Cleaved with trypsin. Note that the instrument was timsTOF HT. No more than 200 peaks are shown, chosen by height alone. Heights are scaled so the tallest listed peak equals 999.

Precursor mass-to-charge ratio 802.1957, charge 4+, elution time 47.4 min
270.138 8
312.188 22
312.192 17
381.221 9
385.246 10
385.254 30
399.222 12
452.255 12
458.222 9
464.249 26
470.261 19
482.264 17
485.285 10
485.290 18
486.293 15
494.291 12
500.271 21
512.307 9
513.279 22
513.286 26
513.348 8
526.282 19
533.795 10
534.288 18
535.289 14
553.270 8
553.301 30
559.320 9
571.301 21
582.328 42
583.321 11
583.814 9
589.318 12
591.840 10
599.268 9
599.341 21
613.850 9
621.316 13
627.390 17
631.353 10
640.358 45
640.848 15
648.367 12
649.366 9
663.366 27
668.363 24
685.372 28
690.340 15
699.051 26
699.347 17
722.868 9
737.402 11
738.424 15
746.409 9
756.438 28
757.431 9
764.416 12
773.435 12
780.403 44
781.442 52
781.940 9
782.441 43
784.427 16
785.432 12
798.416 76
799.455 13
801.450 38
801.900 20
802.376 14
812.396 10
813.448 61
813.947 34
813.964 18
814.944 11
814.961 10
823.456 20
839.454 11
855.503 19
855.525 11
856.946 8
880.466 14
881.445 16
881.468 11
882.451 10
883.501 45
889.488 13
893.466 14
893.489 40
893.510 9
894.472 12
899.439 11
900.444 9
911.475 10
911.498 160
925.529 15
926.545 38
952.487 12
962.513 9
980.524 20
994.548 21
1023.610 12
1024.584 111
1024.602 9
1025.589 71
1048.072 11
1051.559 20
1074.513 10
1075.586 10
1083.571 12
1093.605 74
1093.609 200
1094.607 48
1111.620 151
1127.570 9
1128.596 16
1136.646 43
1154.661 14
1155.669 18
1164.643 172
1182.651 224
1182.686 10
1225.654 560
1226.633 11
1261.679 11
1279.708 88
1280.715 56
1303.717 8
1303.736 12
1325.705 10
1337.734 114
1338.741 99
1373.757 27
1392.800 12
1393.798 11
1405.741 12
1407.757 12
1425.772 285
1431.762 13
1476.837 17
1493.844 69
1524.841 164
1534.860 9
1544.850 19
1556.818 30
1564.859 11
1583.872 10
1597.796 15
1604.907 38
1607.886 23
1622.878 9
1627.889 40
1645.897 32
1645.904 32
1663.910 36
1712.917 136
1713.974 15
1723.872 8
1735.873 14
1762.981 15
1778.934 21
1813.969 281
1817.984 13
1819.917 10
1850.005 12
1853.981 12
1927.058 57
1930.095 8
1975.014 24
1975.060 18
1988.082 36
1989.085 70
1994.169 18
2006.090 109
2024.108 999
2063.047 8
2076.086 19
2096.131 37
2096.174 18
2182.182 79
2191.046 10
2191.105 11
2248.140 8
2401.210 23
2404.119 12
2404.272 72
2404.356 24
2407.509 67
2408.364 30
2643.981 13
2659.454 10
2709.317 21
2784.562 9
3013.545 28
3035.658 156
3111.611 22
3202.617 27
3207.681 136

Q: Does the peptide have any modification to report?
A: Negative.

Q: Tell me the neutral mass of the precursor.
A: 3204.754 Da; that is (m/z − 1.00728) times 4.

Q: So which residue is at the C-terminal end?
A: R = arginine.

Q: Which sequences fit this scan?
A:
1. VLYHPTSIISAPITSTVSIPSDAVENKPLR, probability 0.99

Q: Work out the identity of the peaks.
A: 2024.108 is y(19) | 1225.654 is y(11) | 1425.772 is y(13) | 1813.969 is y(17) | 1182.651 is b(11) | 1164.643 is b(11)-H2O | 1524.841 is y(14) | 911.498 is b(8) | 1111.620 is b(10) | 1712.917 is y(16) | 1024.584 is b(9) | 2006.090 is y(19)-H2O | 1279.708 is b(12) | 2182.182 is y(21) | 798.416 is b(7) | 1093.605 is b(10)-H2O | 1025.589 is b(9) iso1 | 1493.844 is b(14) | 813.448 is y(15)^2 | 1927.058 is y(18) | 1280.715 is b(12) iso1 | 1094.607 is b(10)-H2O iso1 | 883.501 is a(8) | 640.358 is b(12)^2 | 780.403 is b(7)-H2O | 893.489 is b(8)-H2O | 926.545 is y(8) | 1663.910 is b(16)-H2O | 813.947 is y(15)^2 iso1 | 385.254 is y(3) | 2408.364 is y(23) | 756.438 is y(6) | 699.051 is y(20)^3 | 1607.886 is y(15)-H2O | 513.279 is b(4) | 599.341 is int PTSIIS | 500.271 is int PITST | 855.503 is y(7) | 1544.850 is y(29)-H2O^2 | 485.290 is a(4) | 1155.669 is a(11) iso1 | 627.390 is y(5) | 312.192 is int PIT | 1128.596 is y(10) | 738.424 is y(6)-H2O | 1762.981 is b(17)-H2O | 1154.661 is a(11) | 1407.757 is y(13)-H2O | 1850.005 is b(18)-H2O | 399.222 is int PTSI | 1392.800 is b(13) | 1393.798 is b(13) iso1 | 1048.072 is y(20)^2 | 1261.679 is b(12)-H2O | 385.246 is int IISA | 631.353 is b(12)-H2O^2 | 512.307 is int PTSII | 599.268 is int PSDAVE | 513.348 is y(4)

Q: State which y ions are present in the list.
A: y3, y4, y5, y6, y7, y8, y10, y11, y13, y14, y15, y16, y17, y18, y19, y20, y21 and y23.

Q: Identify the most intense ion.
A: Peak m/z 2024.108 -> y(19): the last 19 residues (PITSTVSIPSDAVENKPLR), charge 1+.

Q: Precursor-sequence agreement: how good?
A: Calculated m/z: 802.1921; error: +4.4 ppm.